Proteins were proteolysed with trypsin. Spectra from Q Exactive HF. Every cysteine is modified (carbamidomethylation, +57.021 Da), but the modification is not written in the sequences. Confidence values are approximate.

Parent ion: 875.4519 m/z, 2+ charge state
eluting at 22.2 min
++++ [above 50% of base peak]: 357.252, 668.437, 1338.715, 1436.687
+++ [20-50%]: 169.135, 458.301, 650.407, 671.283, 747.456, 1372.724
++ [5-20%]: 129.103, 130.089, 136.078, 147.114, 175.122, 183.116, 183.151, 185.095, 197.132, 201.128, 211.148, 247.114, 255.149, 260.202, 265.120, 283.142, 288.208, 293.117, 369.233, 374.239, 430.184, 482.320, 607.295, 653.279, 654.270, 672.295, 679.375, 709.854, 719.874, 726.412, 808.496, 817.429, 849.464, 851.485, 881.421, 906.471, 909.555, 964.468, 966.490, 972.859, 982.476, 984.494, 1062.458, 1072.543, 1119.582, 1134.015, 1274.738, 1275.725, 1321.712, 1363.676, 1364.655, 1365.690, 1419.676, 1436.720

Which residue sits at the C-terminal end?
Lysine (K).

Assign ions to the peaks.
147.114 y1 +K | 260.202 y2 +L | 357.252 y3 +P | 458.301 y4 +T | 668.437 y6 +PI | 849.464 y7 +T[Phospho] | 906.471 y8 +G | 1436.687 y13 | 201.128 b2 +IS | 129.103 y1-18 | 130.089 y1-17 | 808.496 y8-98 | 909.555 y9-98 | 1338.715 y13-98 | 1419.676 y13-17 | 709.854 y13-18^2+ | 726.412 y14-98^2+ | 183.116 b2-18 | 984.494 b10-98 | 283.142 internal PGQ

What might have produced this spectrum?
ISLPGQM[Oxidation]TGT[Phospho]PITPLK
Probability correct: 0.95

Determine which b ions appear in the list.
b2.

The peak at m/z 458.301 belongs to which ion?
The identity of the m/z 458.301 peak is y4: the last 4 residues (TPLK), charge 1+.